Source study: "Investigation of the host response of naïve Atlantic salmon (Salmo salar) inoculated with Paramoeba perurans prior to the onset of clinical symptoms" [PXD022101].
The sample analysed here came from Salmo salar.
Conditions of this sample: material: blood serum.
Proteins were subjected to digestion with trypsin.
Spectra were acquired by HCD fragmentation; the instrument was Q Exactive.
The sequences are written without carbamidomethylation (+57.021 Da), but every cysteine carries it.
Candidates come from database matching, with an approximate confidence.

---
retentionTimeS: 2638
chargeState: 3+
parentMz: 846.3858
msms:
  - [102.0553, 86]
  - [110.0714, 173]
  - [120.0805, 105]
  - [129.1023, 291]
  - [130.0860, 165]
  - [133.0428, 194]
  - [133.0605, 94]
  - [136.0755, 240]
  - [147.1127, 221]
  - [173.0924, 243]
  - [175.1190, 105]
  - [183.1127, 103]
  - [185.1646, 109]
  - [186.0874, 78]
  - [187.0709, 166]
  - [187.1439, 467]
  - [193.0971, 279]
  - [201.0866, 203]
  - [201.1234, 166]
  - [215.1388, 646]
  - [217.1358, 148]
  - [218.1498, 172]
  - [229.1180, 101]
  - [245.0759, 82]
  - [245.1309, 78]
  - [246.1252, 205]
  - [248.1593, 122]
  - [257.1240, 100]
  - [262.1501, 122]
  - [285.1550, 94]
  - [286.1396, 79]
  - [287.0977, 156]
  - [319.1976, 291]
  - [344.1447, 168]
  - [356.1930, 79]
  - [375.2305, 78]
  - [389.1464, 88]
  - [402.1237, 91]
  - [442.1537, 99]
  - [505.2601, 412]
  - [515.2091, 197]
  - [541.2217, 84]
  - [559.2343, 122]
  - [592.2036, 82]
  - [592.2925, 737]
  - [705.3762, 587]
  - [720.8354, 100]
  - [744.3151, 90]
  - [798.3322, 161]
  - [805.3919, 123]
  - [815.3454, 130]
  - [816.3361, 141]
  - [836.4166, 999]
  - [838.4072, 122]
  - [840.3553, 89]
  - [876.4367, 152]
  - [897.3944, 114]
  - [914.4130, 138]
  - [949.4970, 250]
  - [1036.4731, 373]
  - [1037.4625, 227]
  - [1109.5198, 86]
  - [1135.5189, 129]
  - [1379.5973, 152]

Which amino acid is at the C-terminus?
Lysine, K.

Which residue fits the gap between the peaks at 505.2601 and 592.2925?
Taking the difference yields 87.0324, in agreement with serine (S), residue mass 87.0320.

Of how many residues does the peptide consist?
It has 25 residues.

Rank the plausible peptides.
AEGSDVANAVLDGNDCIMLSGETAK (99%)

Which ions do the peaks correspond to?
| m/z | ion |
|---|---|
| 836.4166 | y8+ |
| 592.2925 | y6+ |
| 705.3762 | y7+ |
| 505.2601 | y5+ |
| 129.1023 | y1-H2O+ |
| 319.1976 | y3+ |
| 949.4970 | y9+ |
| 173.0924 | a2+ |
| 147.1127 | y1+ |
| 201.0866 | b2+ |
| 133.0428 | imm(C(cam)) |
| 218.1498 | y2+ |
| 201.1234 | y2-NH3+ |
| 187.0709 | int(EG) |
| 130.0860 | y1-NH3+ |
| 798.3322 | b9-NH3+ |
| 287.0977 | int(DGN) |
| 217.1358 | int(IM-CO) |
| 914.4130 | b10+ |
| 815.3454 | b9+ |
| 559.2343 | b6+ |
| 897.3944 | b10-NH3+ |
| 229.1180 | int(LD) |
| 257.1240 | int(ANA) |
| 442.1537 | b5-H2O+ |
| 285.1550 | int(VAN) |
| 402.1237 | int(DGND) |
| 744.3151 | b8+ |
| 389.1464 | int(DCI) |
| 102.0553 | imm(E) |
| 541.2217 | b6-H2O+ |
| 356.1930 | int(VANA) |
| 286.1396 | int(DVA) |
| 186.0874 | int(AN) |
| 245.1309 | int(IM) |

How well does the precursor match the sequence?
The mass error is -2.6 ppm, as the calculated m/z is 846.3880.

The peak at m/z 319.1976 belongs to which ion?
m/z 319.1976 corresponds to y3+, i.e. the last 3 residues (TAK), charge 1+.